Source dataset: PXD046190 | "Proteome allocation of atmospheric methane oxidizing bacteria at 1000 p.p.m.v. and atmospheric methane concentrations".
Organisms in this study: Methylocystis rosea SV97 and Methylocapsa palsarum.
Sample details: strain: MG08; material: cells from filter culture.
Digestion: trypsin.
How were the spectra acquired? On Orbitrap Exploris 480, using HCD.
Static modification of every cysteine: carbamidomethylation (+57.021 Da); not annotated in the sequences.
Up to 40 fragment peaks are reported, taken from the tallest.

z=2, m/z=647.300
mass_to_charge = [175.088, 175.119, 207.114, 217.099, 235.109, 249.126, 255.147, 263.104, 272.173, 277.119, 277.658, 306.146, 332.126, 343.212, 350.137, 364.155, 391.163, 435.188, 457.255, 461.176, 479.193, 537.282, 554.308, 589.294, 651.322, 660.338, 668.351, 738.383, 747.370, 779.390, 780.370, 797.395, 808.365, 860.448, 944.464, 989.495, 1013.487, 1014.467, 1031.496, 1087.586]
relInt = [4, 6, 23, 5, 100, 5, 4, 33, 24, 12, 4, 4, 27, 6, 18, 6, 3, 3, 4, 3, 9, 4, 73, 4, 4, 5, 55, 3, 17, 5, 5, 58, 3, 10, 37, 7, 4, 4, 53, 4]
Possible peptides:
* DFSFENPNAPR (99%)
Modifications: none; Monoisotopic mass: 1292.5786 Da; Matched intensity: 86%; Observed mass: 1292.585 Da
Peak labels: 175.119 y1, 272.173 y2, 343.212 y3, 457.255 y4, 554.308 y5, 277.658 y5^2, 668.351 y6, 797.395 y7, 944.464 y8, 1031.496 y9, 263.104 b2, 350.137 b3, 255.147 y2-NH3, 537.282 y5-NH3, 651.322 y6-NH3, 779.390 y7-H2O, 780.370 y7-NH3, 1013.487 y9-H2O, 1014.467 y9-NH3, 332.126 b3-H2O, 479.193 b4-H2O, 235.109 a2, 249.126 internal-FE-CO, 277.119 internal-FE, 364.155 internal-SFE, 391.163 internal-FEN